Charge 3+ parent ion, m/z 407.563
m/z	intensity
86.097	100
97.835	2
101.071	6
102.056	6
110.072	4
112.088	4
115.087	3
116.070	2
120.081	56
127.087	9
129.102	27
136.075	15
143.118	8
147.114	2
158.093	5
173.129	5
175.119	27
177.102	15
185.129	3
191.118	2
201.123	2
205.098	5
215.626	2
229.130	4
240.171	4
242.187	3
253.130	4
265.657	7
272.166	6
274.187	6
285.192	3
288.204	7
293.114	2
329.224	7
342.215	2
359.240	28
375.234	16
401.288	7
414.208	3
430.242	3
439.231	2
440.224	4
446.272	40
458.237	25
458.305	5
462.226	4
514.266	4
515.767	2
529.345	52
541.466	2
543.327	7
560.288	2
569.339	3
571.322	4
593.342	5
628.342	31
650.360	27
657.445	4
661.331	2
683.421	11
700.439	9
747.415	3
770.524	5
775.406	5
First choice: ARETIGFATVR [high]
Modifications: none; Explained intensity: 59%; Cleavages seen: 7 of 10; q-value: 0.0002; Source protein: 4-hydroxy-tetrahydrodipicolinate reductase (dapB, P38103); Position in protein: 199-209; Order not shown by the fragments: A1-T4
Annotated peaks:
ion	m/z
y1	175.119
y2	274.187
y3	375.234
y4	446.272
y5	593.342
y6	650.360
b4	458.237
b5	571.322
b6	628.342
b7	775.406
y1-NH3	158.093
b4-H2O	440.224
a4	430.242
a5	543.327
a7	747.415
int TV-CO	173.129
int GF-CO	177.102
int TV	201.123
int GF	205.098
imm. L/I	86.097
imm. E	102.056
imm. R-NH3	112.088
imm. F	120.081

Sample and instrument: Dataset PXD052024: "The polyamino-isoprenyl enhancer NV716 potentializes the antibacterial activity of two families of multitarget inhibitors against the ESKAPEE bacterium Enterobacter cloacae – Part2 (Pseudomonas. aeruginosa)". Source species: Pseudomonas aeruginosa BWHPSA046. Sample conditions: strain: PAO1; material: total cell lysate; extract: streptavidin enrichment of desthiobiotin-clicked proteins. Digestion was done with trypsin. Measured on Q Exactive Plus. Fragment m/z values are singly charged equivalents where a charge could be assigned, and as recorded otherwise.